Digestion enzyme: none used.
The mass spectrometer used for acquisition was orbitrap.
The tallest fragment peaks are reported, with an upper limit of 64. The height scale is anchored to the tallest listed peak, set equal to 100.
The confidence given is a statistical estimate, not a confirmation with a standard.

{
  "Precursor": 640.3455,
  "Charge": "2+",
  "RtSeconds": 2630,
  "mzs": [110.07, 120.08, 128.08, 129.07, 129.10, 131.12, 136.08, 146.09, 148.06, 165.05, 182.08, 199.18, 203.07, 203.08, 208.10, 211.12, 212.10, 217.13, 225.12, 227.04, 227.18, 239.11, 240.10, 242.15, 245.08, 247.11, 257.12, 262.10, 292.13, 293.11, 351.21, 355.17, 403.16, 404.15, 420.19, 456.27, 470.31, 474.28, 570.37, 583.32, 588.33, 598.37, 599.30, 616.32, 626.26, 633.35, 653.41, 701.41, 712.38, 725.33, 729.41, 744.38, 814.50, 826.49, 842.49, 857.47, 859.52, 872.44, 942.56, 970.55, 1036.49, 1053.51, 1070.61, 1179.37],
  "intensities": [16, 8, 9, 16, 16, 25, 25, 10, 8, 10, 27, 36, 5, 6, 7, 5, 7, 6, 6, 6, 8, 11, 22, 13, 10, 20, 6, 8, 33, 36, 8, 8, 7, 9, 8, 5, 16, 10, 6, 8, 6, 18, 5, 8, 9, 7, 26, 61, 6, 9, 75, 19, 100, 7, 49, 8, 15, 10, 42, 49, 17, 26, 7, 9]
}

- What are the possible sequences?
  LISRQMIQQY, 0.99

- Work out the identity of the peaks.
  136.08  immonium Y
182.08  y(1)
199.18  a(2)
227.18  b(2)
292.13  y(2)-H2O
293.11  y(2)-NH3
420.19  y(3)-H2O
470.31  b(4)
570.37  a(5)
598.37  b(5)
701.41  a(6)
712.38  b(6)-NH3
729.41  b(6)
814.50  a(7)
842.49  b(7)
942.56  a(8)
970.55  b(8)
1036.49  y(8)-NH3
1053.51  y(8)

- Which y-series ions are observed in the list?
  y1 and y8.

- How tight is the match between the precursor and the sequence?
  Error +0.8 ppm vs. calculated m/z 640.3450.

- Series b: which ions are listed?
  b2, b4, b5, b6, b7 and b8.

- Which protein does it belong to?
  Chromodomain-helicase-DNA-binding protein 9 (CHD9, Q3L8U1), residues 942 to 951.